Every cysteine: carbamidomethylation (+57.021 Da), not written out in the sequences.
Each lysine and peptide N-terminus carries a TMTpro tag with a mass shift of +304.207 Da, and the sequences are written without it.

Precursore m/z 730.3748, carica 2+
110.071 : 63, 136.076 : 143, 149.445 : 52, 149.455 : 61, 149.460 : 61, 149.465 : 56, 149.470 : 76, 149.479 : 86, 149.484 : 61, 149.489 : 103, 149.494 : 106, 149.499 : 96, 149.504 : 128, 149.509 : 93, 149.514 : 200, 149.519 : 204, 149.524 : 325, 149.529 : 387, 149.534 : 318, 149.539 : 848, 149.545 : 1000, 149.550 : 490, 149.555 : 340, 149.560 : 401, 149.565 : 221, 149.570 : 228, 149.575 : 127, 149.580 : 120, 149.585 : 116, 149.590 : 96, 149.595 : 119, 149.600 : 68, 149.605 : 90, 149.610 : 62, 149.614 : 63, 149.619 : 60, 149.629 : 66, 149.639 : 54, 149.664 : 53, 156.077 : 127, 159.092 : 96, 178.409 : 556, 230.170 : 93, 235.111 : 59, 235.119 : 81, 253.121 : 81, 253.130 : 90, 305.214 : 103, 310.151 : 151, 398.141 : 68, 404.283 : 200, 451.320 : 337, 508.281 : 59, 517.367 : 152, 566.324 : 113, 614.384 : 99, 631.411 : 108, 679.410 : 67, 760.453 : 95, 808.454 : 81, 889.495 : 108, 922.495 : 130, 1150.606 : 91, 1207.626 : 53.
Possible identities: {"FNIENIDGPH": "80%"}
Precursor neutral mass: 1458.735 Da
Peak identities: 156.077 -> y1+ | 253.130 -> y2+ | 310.151 -> y3+ | 566.324 -> b2+ | 679.410 -> b3+ | 808.454 -> b4+ | 922.495 -> b5+ | 1150.606 -> b7+ | 1207.626 -> b8+ | 235.119 -> y2-H2O+ | 110.071 -> H immonium | 305.214 -> whole tag

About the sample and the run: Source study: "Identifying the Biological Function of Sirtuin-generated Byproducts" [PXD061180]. Organism: Homo sapiens. Experimental condition: strain: HCT116; material: cell lysate; extract: soluble fraction after 48-58 °C heat gradient; multiplexed treatments: water control, O-acetyl-ADP-ribose, ADP-ribose, nicotinamide, NAD, AMP (1 mM each). Cleaved with trypsin. Measured on Orbitrap Fusion Lumos (HCD).